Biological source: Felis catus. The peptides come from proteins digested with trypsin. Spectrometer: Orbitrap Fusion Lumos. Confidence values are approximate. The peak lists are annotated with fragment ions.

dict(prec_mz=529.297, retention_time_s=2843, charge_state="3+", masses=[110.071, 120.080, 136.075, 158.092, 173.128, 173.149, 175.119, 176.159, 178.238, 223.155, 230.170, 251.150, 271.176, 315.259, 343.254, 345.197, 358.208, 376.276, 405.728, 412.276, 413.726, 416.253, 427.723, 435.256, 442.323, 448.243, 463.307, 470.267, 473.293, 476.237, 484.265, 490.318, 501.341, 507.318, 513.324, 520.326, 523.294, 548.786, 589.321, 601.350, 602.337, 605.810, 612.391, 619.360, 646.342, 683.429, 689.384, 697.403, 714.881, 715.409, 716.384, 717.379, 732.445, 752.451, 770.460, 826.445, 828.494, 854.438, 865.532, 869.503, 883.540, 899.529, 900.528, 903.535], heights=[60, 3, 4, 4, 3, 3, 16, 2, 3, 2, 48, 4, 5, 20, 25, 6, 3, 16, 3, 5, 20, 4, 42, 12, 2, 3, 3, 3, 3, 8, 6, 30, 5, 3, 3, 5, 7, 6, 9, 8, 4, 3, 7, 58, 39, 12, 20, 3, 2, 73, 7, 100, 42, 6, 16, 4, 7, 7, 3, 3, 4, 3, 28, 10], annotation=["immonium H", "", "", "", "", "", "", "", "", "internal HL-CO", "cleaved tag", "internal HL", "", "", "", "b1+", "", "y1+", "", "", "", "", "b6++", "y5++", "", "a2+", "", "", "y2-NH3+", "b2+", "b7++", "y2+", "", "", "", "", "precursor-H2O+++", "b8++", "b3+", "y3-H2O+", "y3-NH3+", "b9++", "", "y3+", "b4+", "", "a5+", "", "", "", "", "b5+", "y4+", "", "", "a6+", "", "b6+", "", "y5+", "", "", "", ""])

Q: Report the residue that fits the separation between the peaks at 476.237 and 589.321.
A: Here the gap is 113.084, a match for leucine or isoleucine (L/I) with its residue mass of 113.084.

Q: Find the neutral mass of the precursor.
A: From (m/z − 1.00728) × 3 we get 1584.869 Da.

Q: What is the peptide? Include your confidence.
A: [+229.1629]-DMLGAHLENK[+229.1629]
Match confidence: confident

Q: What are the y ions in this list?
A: y1, y2, y3, y4 and y5.

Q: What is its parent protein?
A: NIF3-like protein 1 (NIF3L1, A0ABI7ZZB8), residues 351 to 360.